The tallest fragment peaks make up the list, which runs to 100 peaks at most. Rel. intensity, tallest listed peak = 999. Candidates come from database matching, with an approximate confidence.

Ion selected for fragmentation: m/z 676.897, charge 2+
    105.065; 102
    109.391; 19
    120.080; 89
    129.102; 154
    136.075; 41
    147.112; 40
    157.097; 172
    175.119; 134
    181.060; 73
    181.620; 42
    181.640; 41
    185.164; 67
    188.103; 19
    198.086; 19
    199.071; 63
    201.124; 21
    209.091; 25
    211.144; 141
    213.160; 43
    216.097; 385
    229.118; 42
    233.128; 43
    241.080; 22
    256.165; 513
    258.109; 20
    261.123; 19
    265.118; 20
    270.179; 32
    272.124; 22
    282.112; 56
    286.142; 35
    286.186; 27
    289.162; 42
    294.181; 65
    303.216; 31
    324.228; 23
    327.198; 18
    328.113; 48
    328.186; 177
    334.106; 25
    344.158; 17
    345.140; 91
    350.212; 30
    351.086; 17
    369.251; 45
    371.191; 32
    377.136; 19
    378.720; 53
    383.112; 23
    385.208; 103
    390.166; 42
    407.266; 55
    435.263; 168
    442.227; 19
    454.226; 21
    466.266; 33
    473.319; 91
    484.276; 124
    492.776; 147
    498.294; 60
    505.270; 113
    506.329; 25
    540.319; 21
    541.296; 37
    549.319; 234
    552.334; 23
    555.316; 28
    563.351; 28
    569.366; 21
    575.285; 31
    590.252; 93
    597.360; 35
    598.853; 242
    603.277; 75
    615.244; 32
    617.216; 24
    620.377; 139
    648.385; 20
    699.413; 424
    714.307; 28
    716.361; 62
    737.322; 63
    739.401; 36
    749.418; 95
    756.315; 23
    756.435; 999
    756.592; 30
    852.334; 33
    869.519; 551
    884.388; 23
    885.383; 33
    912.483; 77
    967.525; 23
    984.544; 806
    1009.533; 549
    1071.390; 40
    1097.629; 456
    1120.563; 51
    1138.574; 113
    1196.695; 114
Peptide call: GVVLDLGPEGIKR - 99%
Mods: none
Formula: C60H105N17O18
Calculated monoisotopic mass: 1351.7823 Da
Backbone bonds with an ion: 10 of 12
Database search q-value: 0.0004
Source protein: Anthranilate phosphoribosyltransferase, chloroplastic (PAT1, Q02166)
Neutral mass: 1351.779 Da
Peptide ends: one end was not made by the enzyme
Peak identities: 175.119 (y1), 303.216 (y2), 473.319 (y4), 699.413 (y6), 350.212 (y6^2), 756.435 (y7), 378.720 (y7^2), 869.519 (y8), 435.263 (y8^2), 984.544 (y9), 492.776 (y9^2), 1097.629 (y10), 549.319 (y10^2), 1196.695 (y11), 598.853 (y11^2), 648.385 (y12^2), 157.097 (b2), 256.165 (b3), 369.251 (b4), 484.276 (b5), 597.360 (b6), 286.186 (y2-NH3), 967.525 (y9-NH3), 466.266 (b5-H2O), 129.102 (a2), 569.366 (a6), 185.164 (int VL-CO), 201.124 (int LD-CO), 213.160 (int VL), 229.118 (int LD), 328.186 (int VLD)

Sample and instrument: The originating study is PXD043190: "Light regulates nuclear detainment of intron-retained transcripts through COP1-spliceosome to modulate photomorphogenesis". The sample is from Arabidopsis thaliana. Conditions of this sample: genotype: DCS2 overexpression (YFP tag); treatment: immunoprecipitation bait DCS2 (YFP tag). For digestion, trypsin was used. Fragment spectra were generated by HCD and measured on Orbitrap Fusion.